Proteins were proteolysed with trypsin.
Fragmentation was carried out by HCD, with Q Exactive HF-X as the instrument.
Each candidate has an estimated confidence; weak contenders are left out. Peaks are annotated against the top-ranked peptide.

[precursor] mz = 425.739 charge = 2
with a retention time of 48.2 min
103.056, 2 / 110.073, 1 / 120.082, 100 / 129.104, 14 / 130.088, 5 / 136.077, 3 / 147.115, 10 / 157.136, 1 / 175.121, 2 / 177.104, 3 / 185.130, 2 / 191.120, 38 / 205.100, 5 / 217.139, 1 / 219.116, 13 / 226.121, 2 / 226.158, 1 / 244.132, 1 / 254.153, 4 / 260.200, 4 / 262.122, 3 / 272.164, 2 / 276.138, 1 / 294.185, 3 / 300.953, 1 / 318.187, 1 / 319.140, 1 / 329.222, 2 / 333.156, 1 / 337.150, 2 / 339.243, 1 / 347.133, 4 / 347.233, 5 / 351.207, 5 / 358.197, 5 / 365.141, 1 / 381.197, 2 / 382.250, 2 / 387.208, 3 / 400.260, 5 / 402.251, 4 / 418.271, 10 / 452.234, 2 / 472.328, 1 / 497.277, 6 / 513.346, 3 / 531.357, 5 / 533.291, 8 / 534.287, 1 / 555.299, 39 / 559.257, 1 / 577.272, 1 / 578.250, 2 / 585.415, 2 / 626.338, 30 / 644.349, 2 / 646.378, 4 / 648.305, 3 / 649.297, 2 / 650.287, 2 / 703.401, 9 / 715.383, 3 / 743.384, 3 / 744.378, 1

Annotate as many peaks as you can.
175.121 -> y1, 402.251 -> y3, 533.291 -> y4, 646.378 -> y5, 703.401 -> y6, 205.100 -> b2, 318.187 -> b3, 177.104 -> a2, 120.082 -> imm(F)

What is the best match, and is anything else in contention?
FGLMLNR
Assignment confidence: very high

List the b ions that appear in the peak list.
b2 and b3.

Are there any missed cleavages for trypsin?
Missed sites: 0.

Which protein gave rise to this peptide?
ATP-dependent RecD2 DNA helicase (recD2, A0AB35G0G6, Leuconostoc gelidum), residues 694 to 700; number of other genes with the same peptide: 1.

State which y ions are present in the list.
y1, y3, y4, y5 and y6.